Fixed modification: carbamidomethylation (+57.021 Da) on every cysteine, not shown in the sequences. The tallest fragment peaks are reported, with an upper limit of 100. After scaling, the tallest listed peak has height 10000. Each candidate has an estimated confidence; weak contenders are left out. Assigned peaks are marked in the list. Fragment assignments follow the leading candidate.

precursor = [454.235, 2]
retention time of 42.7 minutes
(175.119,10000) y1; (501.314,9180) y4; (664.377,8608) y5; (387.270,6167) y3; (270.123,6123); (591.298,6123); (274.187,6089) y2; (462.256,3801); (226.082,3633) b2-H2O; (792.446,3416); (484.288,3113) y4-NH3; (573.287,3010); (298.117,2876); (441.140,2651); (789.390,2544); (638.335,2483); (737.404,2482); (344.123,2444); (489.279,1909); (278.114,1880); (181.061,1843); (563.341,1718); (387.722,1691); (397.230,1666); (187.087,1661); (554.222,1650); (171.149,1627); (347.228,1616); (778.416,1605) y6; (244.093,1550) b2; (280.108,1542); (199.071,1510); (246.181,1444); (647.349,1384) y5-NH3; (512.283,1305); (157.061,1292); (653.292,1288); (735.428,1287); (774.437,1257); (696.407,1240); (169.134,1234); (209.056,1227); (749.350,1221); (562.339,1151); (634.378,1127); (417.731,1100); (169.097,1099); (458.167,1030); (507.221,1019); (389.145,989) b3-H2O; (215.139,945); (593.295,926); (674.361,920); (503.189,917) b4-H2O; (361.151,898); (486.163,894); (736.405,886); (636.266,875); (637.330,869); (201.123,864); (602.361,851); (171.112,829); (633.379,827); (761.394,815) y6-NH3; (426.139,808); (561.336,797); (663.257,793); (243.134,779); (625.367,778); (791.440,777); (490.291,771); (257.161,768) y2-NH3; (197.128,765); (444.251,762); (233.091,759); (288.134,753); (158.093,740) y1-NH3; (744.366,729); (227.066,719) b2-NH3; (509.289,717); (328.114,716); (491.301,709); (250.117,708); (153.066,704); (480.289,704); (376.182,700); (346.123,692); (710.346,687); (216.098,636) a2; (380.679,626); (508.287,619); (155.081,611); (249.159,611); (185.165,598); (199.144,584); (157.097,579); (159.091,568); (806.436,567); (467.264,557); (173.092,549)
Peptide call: ENYNLVR (very strong, 99%)
Chemical formula: C39H62N12O13 | Calculated mass: 906.4559 Da | Share of listed intensity explained: 34% | Bond coverage: 6 of 6 | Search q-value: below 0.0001 | Taxon: Aquifex aeolicus

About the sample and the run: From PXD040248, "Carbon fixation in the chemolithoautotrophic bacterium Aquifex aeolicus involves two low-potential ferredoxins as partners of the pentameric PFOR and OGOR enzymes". Species: Aquifex aeolicus. Conditions of this sample: strain: VF5; material: cells; medium: SME mineral medium with thiosulfate under H2/CO2; time: late exponential phase; extract: total protein extract (5% SDS), S-Trap digestion. Protease for the digest: trypsin. The peptide ions were fragmented by HCD; the mass spectrometer was Q Exactive.